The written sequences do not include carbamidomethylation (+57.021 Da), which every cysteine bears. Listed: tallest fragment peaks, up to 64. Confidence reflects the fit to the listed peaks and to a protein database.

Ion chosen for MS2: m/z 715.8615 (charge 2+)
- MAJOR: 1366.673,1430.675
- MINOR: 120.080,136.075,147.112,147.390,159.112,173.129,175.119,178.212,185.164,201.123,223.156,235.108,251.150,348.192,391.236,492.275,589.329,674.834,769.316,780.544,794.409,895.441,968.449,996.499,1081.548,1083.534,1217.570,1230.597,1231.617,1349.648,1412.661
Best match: SLFSTTSNTTPFK 0.99
Modified residues: none
Calculated mass: 1429.7089 Da
Error: -0.3 ppm
Organism: Trichoplusia ni
Neutral mass: 1429.708 Da
What each peak is: 147.112 (y1 +K), 391.236 (y3 +PF), 492.275 (y4 +T), 794.409 (y7 +SNT), 895.441 (y8 +T), 996.499 (y9 +T), 1083.534 (y10 +S), 1230.597 (y11 +F), 201.123 (b2 +SL), 348.192 (b3 +F), 173.129 (a2), 120.080 (imm(F))

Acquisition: The study's record names Spodoptera frugiperda and Trichoplusia ni. Conditions of this sample: strain: High Five; material: cells; extract: tryptic peptides, high pH reversed-phase prefractionated; method: MaxQuant Andromeda peak list, HCD FTMS. Protease for the digest: trypsin. These are deconvoluted peaks, so an ion of higher charge, the precursor included, can appear at its 1+ m/z.